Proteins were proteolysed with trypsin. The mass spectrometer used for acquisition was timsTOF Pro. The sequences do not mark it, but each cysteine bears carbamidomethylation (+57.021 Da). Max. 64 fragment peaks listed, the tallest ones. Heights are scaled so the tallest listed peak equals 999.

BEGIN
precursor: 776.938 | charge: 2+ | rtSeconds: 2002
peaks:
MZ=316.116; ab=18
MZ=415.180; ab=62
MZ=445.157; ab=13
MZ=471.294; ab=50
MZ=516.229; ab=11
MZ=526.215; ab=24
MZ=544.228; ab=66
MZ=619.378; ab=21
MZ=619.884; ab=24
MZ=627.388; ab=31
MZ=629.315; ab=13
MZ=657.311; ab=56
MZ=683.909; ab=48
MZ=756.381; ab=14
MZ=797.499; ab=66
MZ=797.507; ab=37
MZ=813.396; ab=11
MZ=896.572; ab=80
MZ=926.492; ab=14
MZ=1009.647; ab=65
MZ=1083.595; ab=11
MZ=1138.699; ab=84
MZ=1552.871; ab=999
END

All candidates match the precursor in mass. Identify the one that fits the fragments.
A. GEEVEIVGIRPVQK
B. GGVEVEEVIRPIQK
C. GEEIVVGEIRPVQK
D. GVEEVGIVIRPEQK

Chosen: A (GEEVEIVGIRPVQK). Matched b and y ion counts: 15 for A, 0 for B, 7 for C and 2 for D.

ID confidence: secure, 99%
Peaks accounted for: 471.294 is y4, 627.388 is y5, 797.499 is y7, 896.572 is y8, 1009.647 is y9, 1138.699 is y10, 619.378 is y11^2, 683.909 is y12^2, 316.116 is b3, 415.180 is b4, 544.228 is b5, 657.311 is b6, 756.381 is b7, 813.396 is b8, 926.492 is b9, 526.215 is b5-H2O, 516.229 is a5, 629.315 is a6, 1552.871 is p, 619.884 is y11^2+i